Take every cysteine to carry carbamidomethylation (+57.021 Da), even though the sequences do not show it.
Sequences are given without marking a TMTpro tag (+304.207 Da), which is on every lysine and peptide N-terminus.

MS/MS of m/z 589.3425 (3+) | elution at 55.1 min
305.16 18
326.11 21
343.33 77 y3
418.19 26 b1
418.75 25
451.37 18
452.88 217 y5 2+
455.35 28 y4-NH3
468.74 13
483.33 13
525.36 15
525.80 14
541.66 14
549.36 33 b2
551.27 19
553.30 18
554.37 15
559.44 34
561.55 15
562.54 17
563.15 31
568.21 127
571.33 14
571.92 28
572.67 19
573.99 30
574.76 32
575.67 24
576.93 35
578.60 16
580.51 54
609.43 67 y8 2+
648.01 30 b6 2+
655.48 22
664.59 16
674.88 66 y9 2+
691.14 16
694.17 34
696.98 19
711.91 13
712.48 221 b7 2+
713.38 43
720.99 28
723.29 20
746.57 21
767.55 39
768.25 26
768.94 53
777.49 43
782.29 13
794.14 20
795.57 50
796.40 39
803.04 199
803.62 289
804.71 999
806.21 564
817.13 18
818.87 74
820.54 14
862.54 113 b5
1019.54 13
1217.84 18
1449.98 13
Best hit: IMPTDKEPAR
Assignment confidence: 99%
Modified residues: only the fixed ones
Monoisotopic mass: 1765.0053 Da
Precursor mass error: +0.2 ppm
Matched intensity: 21%
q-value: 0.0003
Protein match: Sodium-coupled neutral amino acid transporter 3 (Slc38a3, Q9DCP2)
Residues: 456-465
Order not fixed by the main ion series: P3-D5, P8-R10

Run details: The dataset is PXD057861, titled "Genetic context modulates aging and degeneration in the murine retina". The sample is from Mus musculus. Half retinas extracted in methanol:acetonitrile:water, protein pellets resolubilized, reduced, alkylated, trypsin digested, C18 cleaned, TMTpro 16-plex labelled with pooled carrier; nanoLC 180 min on Orbitrap Eclipse with FAIMS, SPS MS3 real-time search, positive mode. Recorded for this sample: material: retina; mixed conditions: nine mouse strains at 4, 12 and 18 months, both sexes, plus pooled carrier channel. Peptides were generated by digestion with trypsin. Run on Orbitrap Eclipse, fragmented with CID. Fragment masses are of low resolution, good to about 0.5 m/z.